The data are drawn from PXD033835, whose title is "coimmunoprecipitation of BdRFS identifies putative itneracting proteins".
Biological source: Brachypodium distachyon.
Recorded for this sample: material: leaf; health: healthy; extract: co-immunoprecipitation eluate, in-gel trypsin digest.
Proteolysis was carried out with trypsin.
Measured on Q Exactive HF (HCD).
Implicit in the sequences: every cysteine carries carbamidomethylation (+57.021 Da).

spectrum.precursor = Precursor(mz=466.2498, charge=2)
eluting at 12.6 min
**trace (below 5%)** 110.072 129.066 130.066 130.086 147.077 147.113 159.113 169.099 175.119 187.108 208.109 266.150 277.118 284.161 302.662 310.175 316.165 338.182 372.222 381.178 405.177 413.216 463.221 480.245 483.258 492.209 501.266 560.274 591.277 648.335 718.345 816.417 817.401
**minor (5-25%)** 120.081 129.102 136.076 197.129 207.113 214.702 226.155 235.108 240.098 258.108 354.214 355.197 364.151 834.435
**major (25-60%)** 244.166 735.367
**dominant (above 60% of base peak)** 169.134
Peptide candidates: {"PVSFEQPK": 0.99}
Mods: none
Precursor mass error: +4.3 ppm
Explained intensity: 90%
Backbone bonds with an ion: 7 of 7
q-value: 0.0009
Source protein: Ribulose bisphosphate carboxylase/oxygenase activase, chloroplastic (LOC100836073, I1IJ15)
Protein's organism: Brachypodium distachyon
Cleavage: one end was not made by the enzyme
Stretches of unproven order: none
Peak assignments:
y1: 147.113
y2: 244.166
y3: 372.222
y4: 501.266
y5: 648.335
y6: 735.367
y7: 834.435
b2: 197.129
b3: 284.161
b5: 560.274
y1-H2O: 129.102
y1-NH3: 130.086
y2-H2O: 226.155
y3-H2O: 354.214
y3-NH3: 355.197
y4-H2O: 483.258
y6-NH3: 718.345
b3-H2O: 266.150
b4-H2O: 413.216
a2: 169.134
int VS-CO: 159.113
int VS: 187.108
int SF-CO: 207.113
int SF: 235.108
int EQ-H2O: 240.098
int EQ: 258.108
int FE: 277.118
int SFE: 364.151
int FEQ: 405.177
int VSFE: 463.221
int SFEQ: 492.209
imm(F): 120.081